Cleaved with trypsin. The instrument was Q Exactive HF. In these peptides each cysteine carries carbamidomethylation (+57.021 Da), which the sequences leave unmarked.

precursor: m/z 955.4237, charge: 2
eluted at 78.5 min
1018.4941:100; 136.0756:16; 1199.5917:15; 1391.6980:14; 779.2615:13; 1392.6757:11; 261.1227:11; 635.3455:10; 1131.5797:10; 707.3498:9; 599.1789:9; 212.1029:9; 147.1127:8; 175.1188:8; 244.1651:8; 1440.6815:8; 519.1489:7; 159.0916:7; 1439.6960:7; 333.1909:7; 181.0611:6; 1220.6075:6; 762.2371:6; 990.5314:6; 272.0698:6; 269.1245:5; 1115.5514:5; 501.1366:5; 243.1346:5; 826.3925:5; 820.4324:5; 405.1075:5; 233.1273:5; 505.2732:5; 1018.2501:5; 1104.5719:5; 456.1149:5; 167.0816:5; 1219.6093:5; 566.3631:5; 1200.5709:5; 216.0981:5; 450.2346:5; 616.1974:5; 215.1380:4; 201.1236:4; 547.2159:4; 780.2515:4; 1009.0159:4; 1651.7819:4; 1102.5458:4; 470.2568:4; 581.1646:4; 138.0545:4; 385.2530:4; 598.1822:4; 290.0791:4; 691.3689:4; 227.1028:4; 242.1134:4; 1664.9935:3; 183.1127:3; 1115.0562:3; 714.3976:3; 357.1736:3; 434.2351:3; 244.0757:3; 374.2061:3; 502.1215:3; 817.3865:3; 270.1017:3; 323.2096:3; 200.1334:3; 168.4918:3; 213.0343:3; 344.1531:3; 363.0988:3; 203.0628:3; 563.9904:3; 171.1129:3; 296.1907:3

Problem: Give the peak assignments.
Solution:
ion	m/z
y1	175.12
y3	385.25
y5	635.35
y9	1018.49
y10	1131.58
y12	1391.70
b2	290.08
b3	405.11
b4	519.15
b5	616.20
b6	779.26
b2-H2O	272.07
b4-H2O	501.14
b4-NH3	502.12
b5-H2O	598.18
b5-NH3	599.18
b6-NH3	762.24
int. NP	212.10
int. PY-CO	233.13
int. PY	261.12
int. PNG	269.12
int. PYI	374.21
int. PNGDY	547.22
imm Y	136.08

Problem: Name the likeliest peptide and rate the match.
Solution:
* [Acetyl]-SCDNPYIPNGDYSPLR (high, 90%)

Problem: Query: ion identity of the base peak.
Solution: m/z 1018.4941 is due to y9, that is, the last 9 residues (PNGDYSPLR), charge 1+.

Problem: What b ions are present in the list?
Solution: b2, b3, b4, b5 and b6.

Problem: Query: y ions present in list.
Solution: y1, y3, y5, y9, y10 and y12.